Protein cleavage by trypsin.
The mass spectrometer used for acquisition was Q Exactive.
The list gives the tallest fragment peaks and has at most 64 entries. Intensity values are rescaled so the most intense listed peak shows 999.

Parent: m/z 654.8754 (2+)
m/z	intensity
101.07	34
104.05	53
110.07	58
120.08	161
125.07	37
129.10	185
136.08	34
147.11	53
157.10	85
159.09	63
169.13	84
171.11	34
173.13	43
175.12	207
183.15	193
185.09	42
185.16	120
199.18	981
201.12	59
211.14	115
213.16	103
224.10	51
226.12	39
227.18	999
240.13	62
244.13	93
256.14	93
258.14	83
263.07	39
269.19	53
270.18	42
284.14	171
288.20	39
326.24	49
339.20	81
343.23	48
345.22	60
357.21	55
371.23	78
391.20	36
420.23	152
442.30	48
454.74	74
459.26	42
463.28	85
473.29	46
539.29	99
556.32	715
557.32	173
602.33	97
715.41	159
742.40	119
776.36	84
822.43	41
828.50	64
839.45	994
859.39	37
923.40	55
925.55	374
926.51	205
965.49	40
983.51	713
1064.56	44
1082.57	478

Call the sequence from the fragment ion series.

Precursor: m/z 654.8754; charge: 2+; neutral mass: 1307.736 Da.

y series, read from the C-terminus, beginning at water plus a proton (19.018):
y1 175.12: +156.10 = R
y2 288.20: +113.08 = L/I
y4 459.26: +171.06 = a gap that may be G + N (this step gives no order)
y5 556.32: +97.06 = P
y6 742.40: +186.08 = W
y7 839.45: +97.05 = P
y9 983.51: +144.06 = a gap that may be G + S (this step gives no order)
y10 1082.57: +99.06 = V
Delta mass, final y ion to intact peptide (MH+): 226.17 = maybe L/I + L/I

b ladder, read from the N-terminal end, beginning with a proton (1.007):
b2 227.18: +226.17 = maybe L/I + L/I
b3 326.24: +99.06 = V

From these steps alone: <gap 226.17>V<gap 144.06>PWP<gap 171.06>LR. Each L may be isoleucine.

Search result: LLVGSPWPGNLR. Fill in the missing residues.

226.17 Da is LL, whose residues add up to 226.168.
144.06 Da is GS, whose residues add up to 144.053.
171.06 Da is GN, whose residues add up to 171.064.
Calculated mass 1307.735 Da; observed 1307.736 Da.

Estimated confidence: 0.99
Peak identities: y1 at 175.12, y2 at 288.20, y4 at 459.26, y5 at 556.32, y6 at 742.40, y7 at 839.45, y7++ at 420.23, y9 at 983.51, y10 at 1082.57, b2 at 227.18, b3 at 326.24, y5-NH3 at 539.29, y7-NH3 at 822.43, y8-H2O++ at 454.74, y9-H2O at 965.49, y10-H2O at 1064.56, a2 at 199.18, VG-CO internal at 129.10, VG internal at 157.10, SP internal at 185.09, LV-CO internal at 185.16, LV internal at 213.16, VGS-H2O internal at 226.12, VGS internal at 244.13, PW-CO internal at 256.14, LVG internal at 270.18, PW internal at 284.14, LVGS internal at 357.21, Imm-W at 159.09